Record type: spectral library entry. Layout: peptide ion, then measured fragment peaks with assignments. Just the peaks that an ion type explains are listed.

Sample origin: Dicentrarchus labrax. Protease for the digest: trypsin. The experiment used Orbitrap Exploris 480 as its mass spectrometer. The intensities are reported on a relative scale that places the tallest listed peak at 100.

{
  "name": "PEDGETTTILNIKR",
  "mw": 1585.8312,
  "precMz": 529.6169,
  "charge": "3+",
  "peakList": [[159.0768, 2, "internal GE-CO"], [173.0558, 3, "internal DG"], [175.1196, 29, "y1"], [185.0921, 7, "internal TT-H2O"], [187.0712, 6, "internal GE"], [187.1440, 10, "internal TI-CO"], [199.1077, 30, "a2"], [200.1400, 2, "y3-NH3^2"], [203.1019, 3, "internal TT"], [215.1387, 4, "internal TI"], [227.1025, 19, "b2"], [228.1353, 5, "internal LN"], [265.6741, 6, "y4^2"], [270.1095, 2, "internal GET-H2O"], [284.0880, 2, "internal EDG-H2O"], [286.1883, 4, "y2-NH3"], [288.1193, 2, "internal GET"], [302.0981, 8, "internal EDG"], [303.2140, 11, "y2"], [322.2163, 13, "y5^2"], [341.2188, 2, "internal ILN"], [342.1296, 13, "b3"], [371.1570, 3, "a4"], [378.7574, 6, "y6^2"], [399.1545, 5, "b4"], [403.1455, 5, "internal DGET"], [416.2979, 13, "y3"], [429.2805, 6, "y7^2"], [431.1414, 2, "internal EDGE"], [479.8053, 4, "y8^2"], [510.1826, 3, "b5-H2O"], [513.3148, 12, "y4-NH3"], [611.2302, 13, "b6-H2O"], [623.3640, 5, "y11^2"], [626.3992, 12, "y5-NH3"], [629.2411, 11, "b6"], [643.4247, 100, "y5"], [671.8699, 2, "y12-H2O^2"], [680.8743, 7, "y12^2"], [712.2778, 13, "b7-H2O"], [730.2872, 6, "b7"], [736.3955, 3, "y13-H2O^2"], [739.4844, 4, "y6-NH3"], [745.3967, 5, "y13^2"], [756.5084, 42, "y6"], [813.3268, 22, "b8-H2O"], [831.3326, 10, "b8"], [840.5353, 4, "y7-NH3"], [857.5565, 37, "y7"], [926.4108, 4, "b9-H2O"], [944.4179, 3, "b9"], [958.6055, 18, "y8"], [1059.6543, 11, "y9"]]
}
How sure: confident